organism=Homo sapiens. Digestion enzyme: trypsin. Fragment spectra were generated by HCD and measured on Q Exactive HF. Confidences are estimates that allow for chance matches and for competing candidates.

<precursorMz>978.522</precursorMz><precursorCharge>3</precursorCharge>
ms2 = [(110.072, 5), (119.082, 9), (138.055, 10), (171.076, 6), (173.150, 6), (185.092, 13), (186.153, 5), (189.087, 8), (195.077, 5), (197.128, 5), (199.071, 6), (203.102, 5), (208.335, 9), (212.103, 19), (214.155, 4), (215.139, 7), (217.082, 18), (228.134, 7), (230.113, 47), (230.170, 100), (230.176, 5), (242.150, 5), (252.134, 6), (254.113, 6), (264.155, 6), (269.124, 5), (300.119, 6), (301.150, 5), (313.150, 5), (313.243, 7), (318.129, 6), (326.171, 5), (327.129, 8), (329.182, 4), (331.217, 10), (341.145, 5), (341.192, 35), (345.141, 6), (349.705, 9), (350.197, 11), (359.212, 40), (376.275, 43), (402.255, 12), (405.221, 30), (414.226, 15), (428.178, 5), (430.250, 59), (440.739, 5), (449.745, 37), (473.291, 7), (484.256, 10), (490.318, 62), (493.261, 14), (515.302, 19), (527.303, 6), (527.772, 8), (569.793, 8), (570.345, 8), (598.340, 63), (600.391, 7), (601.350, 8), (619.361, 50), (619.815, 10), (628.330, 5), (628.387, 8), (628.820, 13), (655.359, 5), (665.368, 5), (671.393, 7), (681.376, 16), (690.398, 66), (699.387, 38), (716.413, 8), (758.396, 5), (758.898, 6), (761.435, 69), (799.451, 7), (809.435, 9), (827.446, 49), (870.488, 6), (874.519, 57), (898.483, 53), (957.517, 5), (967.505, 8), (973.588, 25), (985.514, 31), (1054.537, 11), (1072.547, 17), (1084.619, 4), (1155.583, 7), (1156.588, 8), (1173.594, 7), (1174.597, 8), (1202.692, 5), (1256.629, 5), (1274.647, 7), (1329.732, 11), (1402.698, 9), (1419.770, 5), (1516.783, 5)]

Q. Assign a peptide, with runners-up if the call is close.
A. [TMT6plex]-EAPATQASSTTQLTDTQVLAAENK[TMT6plex] (almost certain, 99%)

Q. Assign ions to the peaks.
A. 230.170 = whole tag; 761.435 = y5; 690.398 = y4; 598.340 = b4; 490.318 = y2; 430.250 = b2; 874.519 = y6; 898.483 = b7; 619.361 = y3; 827.446 = b6; 230.113 = TQ internal; 376.275 = y1; 359.212 = b1; 699.387 = b5; 985.514 = b8; 973.588 = y7; 212.103 = TQ-H2O internal; 217.082 = TD internal; 1072.547 = b9; 681.376 = b5-H2O; 185.092 = TT-H2O internal; 402.255 = a2; 1054.537 = b9-H2O; 331.217 = a1; 809.435 = b6-H2O; 1402.698 = b12; 327.129 = DTQ-H2O internal; 967.505 = b8-H2O; 601.350 = y3-H2O; 1174.597 = b10 isotope; 189.087 = ST internal; 570.345 = a4; 1156.588 = b10-H2O isotope; 799.451 = a6; 1155.583 = b10-H2O; 215.139 = LT internal; 1173.594 = b10; 671.393 = a5; 228.134 = QV internal; 473.291 = y2-NH3; 1274.647 = b11; 171.076 = ST-H2O internal; 300.119 = TDT-H2O internal; 318.129 = TDT internal; 345.141 = DTQ internal; 527.303 = b3; 199.071 = TD-H2O internal; 870.488 = a7; 242.150 = QL internal; 197.128 = LT-H2O internal; 1202.692 = y9; 1256.629 = b11-H2O; 301.150 = ATQ internal; 203.102 = TT internal; 957.517 = a8; 329.182 = TQV internal; 214.155 = QL-CO internal; 1084.619 = y8-NH3

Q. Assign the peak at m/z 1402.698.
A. Identity of m/z 1402.698: b12 - the first 12 residues (EAPATQASSTTQ), charge 1+.